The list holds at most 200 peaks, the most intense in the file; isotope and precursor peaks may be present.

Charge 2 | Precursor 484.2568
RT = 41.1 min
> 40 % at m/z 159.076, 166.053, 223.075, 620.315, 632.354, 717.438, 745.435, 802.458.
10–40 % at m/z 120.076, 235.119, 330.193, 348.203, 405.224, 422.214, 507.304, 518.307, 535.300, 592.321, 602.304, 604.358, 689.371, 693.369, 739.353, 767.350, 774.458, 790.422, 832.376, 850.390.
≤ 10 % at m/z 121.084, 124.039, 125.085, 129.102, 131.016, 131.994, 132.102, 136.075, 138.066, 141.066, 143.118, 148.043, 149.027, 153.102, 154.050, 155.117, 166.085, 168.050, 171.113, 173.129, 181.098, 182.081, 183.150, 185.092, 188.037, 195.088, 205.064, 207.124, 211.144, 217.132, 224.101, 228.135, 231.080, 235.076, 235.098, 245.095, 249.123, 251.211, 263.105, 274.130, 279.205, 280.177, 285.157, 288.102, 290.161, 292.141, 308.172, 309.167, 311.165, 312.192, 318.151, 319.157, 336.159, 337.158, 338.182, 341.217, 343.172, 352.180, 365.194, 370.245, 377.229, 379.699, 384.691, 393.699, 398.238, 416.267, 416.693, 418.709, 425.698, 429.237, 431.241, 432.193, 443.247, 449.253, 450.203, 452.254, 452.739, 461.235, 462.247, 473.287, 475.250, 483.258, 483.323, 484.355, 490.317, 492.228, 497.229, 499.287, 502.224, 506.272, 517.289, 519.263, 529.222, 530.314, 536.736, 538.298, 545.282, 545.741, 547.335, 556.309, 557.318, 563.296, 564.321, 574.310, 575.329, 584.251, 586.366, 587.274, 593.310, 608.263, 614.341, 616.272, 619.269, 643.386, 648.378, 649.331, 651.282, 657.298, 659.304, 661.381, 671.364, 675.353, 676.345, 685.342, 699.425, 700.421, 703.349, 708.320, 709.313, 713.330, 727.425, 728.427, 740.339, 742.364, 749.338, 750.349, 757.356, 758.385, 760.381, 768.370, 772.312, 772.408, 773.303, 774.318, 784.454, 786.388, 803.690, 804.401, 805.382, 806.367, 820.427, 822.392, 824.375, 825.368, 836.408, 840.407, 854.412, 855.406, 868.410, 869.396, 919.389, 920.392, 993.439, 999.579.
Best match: LPHGLGGIGM[+15.9949] (99%)
Molecular formula: C42H70N12O12S
Calculated mass: 966.4957 Da
Precursor error: +3.5 ppm
Share of listed intensity explained: 61%
Bonds covered: 9 of 9
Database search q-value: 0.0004
Observed mass: 966.499 Da
Fragment annotation:
ion	m/z
int. GL-CO	143.12
y1-H2O+	148.04
y2-CH4SO+	159.08
y1+	166.05
int. GL	171.11
a2+	183.15
int. HG	195.09
y2-H2O+	205.06
int. PH-CO	207.12
b2+	211.14
y2+	223.08
int. GLG	228.14
int. PH	235.12
int. GLGG	285.16
int. PHG	292.14
int. HGL	308.17
y3-H2O+	318.15
y3-H2O+ iso1	319.16
b3-H2O+	330.19
y3+	336.16
int. LGGI	341.22
b3+	348.20
int. HGLG	365.19
a4+	377.23
b4+	405.22
y5+	450.20
prec-CH4SO++	452.25
int. PHGLG	462.25
prec-H2O++	475.25
a5+	490.32
y6-CH4SO+	499.29
b5+	518.31
a6+	547.34
y7-CH4SO+	556.31
y7-CH4SO+ iso1	557.32
b6+	575.33
a7+	604.36
b7-H2O+	614.34
y7+	620.32
b7+	632.35
y8-CH4SO+	693.37
a8+	717.44
b8-H2O+	727.43
b8-H2O+ iso1	728.43
b8+	745.44
a9+	774.46
b9-H2O+	784.45
y9-CH4SO+	790.42
b9+	802.46
y9+	854.41

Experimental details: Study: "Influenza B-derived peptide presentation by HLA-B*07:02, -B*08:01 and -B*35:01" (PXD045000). Species: Homo sapiens. Sample details: strain: C1R.B*35:01; material: B-lymphoblastoid cells; genotype: transfected with HLA-B*35:01; treatment: uninfected; extract: HLA class I peptides immunopurified with W6/32 antibody; fraction: pool 2. Protease digestion: not performed. Run on Q Exactive.